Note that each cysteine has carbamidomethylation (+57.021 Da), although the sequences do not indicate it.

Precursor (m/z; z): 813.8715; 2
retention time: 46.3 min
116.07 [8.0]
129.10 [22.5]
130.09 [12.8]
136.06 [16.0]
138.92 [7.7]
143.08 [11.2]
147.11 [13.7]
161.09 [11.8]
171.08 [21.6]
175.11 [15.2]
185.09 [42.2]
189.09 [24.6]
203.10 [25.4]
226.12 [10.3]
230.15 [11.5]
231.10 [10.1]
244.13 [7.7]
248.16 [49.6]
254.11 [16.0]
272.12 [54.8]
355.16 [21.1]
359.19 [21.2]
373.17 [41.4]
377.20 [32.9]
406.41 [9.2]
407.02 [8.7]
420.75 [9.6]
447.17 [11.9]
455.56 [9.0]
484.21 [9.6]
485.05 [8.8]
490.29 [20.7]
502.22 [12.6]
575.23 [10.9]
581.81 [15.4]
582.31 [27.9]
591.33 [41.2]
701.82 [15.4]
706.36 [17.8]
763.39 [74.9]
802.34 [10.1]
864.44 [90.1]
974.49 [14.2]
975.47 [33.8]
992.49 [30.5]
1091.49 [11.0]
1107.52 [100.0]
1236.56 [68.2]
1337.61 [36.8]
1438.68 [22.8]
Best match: STTTEDQTGDTLETK - confident
Theoretical neutral mass: 1625.7268 Da; Bond coverage: 13 of 14; From protein: tRNA pseudouridine synthase B (truB, P65854); Species: Staphylococcus aureus; Neutral mass: 1625.728 Da
Peaks accounted for:
* 129.10 = y1-H2O
* 130.09 = y1-NH3
* 147.11 = y1
* 161.09 = a2
* 171.08 = b2-H2O
* 175.11 = internal-TT-CO
* 185.09 = internal-TT-H2O
* 189.09 = b2
* 203.10 = internal-TT
* 230.15 = y2-H2O
* 231.10 = internal-TE
* 248.16 = y2
* 272.12 = b3-H2O
* 359.19 = y3-H2O
* 373.17 = b4-H2O
* 377.20 = y3
* 447.17 = internal-TTED
* 490.29 = y4
* 502.22 = b5-H2O
* 591.33 = y5
* 706.36 = y6
* 763.39 = y7
* 864.44 = y8
* 974.49 = y9-H2O
* 975.47 = y9-NH3
* 992.49 = y9
* 1107.52 = y10
* 1236.56 = y11
* 1337.61 = y12

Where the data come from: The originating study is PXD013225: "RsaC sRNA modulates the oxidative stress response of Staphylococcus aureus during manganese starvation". Species of origin: Staphylococcus aureus. Sample details: material: cytoplasmic proteins; method: label-free nanoLC-MS/MS. Enzyme: trypsin.